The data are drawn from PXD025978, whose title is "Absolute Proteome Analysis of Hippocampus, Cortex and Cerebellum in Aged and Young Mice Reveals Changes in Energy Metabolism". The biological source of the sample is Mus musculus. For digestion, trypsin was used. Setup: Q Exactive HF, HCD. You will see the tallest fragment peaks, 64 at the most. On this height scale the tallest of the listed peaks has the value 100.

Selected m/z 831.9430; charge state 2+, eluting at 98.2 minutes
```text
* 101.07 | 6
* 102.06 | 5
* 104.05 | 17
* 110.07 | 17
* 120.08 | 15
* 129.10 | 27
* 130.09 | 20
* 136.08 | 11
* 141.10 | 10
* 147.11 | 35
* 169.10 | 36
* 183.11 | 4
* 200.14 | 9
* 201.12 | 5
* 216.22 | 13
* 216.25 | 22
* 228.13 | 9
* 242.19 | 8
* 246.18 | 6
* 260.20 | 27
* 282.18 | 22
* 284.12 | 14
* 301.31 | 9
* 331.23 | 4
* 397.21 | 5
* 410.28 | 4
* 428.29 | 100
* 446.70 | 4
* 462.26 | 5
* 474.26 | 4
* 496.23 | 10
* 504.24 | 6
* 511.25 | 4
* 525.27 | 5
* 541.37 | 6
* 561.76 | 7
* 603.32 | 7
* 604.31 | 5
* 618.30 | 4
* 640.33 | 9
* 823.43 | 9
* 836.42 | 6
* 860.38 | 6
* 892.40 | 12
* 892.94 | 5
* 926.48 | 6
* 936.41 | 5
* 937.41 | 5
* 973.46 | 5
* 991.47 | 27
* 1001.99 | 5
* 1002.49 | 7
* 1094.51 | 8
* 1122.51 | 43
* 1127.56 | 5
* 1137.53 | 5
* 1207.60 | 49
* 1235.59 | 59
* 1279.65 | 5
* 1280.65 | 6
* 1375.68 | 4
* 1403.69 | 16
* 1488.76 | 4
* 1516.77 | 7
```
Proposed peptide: RFGLEGCEVMIPALK - 0.99
PTMs: none
Calculated mass: 1661.8633 Da
Protein: 2-oxoglutarate dehydrogenase-like, mitochondrial (Ogdhl, E9Q7L0)
Residues: 283-297
Organism: Mus musculus
Measured neutral mass: 1661.871 Da
Residues whose order the peaks leave open: R1-E5, G6-E8
Marked peaks:
| m/z | ion |
|---|---|
| 102.06 | imm(E) |
| 104.05 | imm(M) |
| 120.08 | imm(F) |
| 129.10 | y1-H2O |
| 130.09 | y1-NH3 |
| 141.10 | PA-CO internal |
| 147.11 | y1 |
| 169.10 | PA internal |
| 242.19 | y2-H2O |
| 260.20 | y2 |
| 282.18 | IPA internal |
| 331.23 | y3 |
| 410.28 | y4-H2O |
| 428.29 | y4 |
| 446.70 | b8++ |
| 496.23 | b9++ |
| 541.37 | y5 |
| 561.76 | b10++ |
| 603.32 | b5 |
| 618.30 | b11++ |
| 823.43 | precursor-NH3++ |
| 892.40 | b8 |
| 973.46 | b9-H2O |
| 991.47 | b9 |
| 1094.51 | a10 |
| 1122.51 | b10 |
| 1207.60 | a11 |
| 1235.59 | b11 |
| 1403.69 | b13 |
| 1488.76 | y14-H2O |
| 1516.77 | b14 |